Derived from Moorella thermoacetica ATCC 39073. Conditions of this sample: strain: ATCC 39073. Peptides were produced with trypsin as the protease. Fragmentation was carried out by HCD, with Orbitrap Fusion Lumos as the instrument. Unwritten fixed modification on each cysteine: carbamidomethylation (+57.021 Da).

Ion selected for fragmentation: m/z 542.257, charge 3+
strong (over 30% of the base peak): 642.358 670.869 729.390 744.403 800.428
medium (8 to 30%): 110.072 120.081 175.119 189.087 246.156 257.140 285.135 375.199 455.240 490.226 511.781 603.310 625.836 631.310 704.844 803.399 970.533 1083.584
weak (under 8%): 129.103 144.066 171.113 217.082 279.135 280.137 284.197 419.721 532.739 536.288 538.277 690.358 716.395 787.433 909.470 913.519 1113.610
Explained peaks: 803.399 (y7), 538.277 (y10^2 +SGK), 631.310 (y12^2 +GE), 704.844 (y13^2 +F), 217.082 (b2 +DT), 129.103 (y1-H2O), 189.087 (a2), 120.081 (imm F)
Rank 1: DTFGESGKPDELMAK 90%
Modifications: none; Calculated monoisotopic mass: 1623.7450 Da; Order not fixed by the main ion series: D1-T2, G4-E5, S6-K8, P9-K15
Another precursor seems to contribute: HFTRPGAAALLDEAR/3 at m/z 542.29, with 175.119 (y1), 246.156 (y2), 285.135 (b2), 375.199 (y3), 490.226 (y4), 603.310 (y5), 716.395 (y6), 787.433 (y7), 909.470 (b9), 1083.584 (y11)